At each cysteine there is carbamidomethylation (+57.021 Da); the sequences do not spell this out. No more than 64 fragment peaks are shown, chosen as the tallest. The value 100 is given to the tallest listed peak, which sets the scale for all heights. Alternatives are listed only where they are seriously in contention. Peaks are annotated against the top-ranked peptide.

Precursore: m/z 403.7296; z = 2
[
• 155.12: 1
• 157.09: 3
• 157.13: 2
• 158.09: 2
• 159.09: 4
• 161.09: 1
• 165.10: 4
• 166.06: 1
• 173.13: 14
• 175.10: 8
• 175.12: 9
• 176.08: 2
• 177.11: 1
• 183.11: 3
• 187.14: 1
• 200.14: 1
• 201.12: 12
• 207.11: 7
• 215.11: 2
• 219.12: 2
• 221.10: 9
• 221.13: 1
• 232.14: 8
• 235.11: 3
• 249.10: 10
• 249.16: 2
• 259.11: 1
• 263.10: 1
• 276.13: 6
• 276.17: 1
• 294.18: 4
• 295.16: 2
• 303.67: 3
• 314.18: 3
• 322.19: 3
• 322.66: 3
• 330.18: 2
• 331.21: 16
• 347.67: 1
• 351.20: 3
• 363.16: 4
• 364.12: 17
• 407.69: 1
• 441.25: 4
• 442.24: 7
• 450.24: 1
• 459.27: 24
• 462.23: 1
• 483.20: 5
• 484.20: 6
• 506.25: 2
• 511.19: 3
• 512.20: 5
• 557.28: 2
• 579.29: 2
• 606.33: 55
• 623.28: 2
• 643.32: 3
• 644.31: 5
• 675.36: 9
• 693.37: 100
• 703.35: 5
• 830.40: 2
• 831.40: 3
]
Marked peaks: 175.12 = y1 +R | 232.14 = y2 +G | 331.21 = y3 +V | 459.27 = y4 +Q | 606.33 = y5 +F | 303.67 = y5^2 | 693.37 = y6 +S | 201.12 = b2 +IS | 158.09 = y1-NH3 | 215.11 = y2-NH3 | 314.18 = y3-NH3 | 441.25 = y4-H2O | 442.24 = y4-NH3 | 295.16 = y5-NH3^2 | 675.36 = y6-H2O | 183.11 = b2-H2O | 330.18 = b3-H2O | 173.13 = a2 | 207.11 = int(SF-CO) | 235.11 = int(SF) | 276.13 = int(FQ) | 363.16 = int(SFQ) | 462.23 = int(SFQV)
Candidate: ISFQVGR
Probability correct: 95%
Share of listed intensity explained: 68% | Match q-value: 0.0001 | Measured neutral mass: 805.445 Da | Order taken from the database: none

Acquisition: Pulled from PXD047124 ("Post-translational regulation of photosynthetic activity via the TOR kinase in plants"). The biological source of the sample is Nicotiana benthamiana. Sample conditions: material: leaf; treatment: biotin labelling; extract: streptavidin enrichment of biotinylated proteins. The protease here was trypsin. Measured on Q Exactive (HCD).